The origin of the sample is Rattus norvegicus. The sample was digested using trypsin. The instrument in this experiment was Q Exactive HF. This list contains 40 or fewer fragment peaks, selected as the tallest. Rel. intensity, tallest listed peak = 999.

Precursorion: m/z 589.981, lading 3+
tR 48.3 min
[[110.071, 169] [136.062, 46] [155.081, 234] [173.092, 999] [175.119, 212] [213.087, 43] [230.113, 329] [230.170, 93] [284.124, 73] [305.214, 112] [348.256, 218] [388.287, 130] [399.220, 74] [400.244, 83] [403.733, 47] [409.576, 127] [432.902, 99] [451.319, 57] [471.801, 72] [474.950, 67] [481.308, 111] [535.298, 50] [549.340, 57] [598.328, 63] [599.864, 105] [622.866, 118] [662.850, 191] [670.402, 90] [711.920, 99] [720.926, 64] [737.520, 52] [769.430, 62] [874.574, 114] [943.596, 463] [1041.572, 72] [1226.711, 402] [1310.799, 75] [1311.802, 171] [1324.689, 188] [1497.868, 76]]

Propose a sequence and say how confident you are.
- [+304.2071]-K[+304.2071]HS[+79.9663]PGEITGPG (prob. 0.99)

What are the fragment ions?
y2+ 173.092
b3-H3PO4+ 943.596
b6-H3PO4+ 1226.711
y3+ 230.113
y2-H2O+ 155.081
b6++ 662.850
b6+ 1324.689
immonium H 110.071
b2+ 874.574
tag ion 305.214
b7-H3PO4++ 670.402
b9-H3PO4+ 1497.868
int PGE 284.124
b3+ 1041.572
b8-H3PO4++ 720.926
b5++ 598.328
b5-H3PO4++ 549.340
b1+ 737.520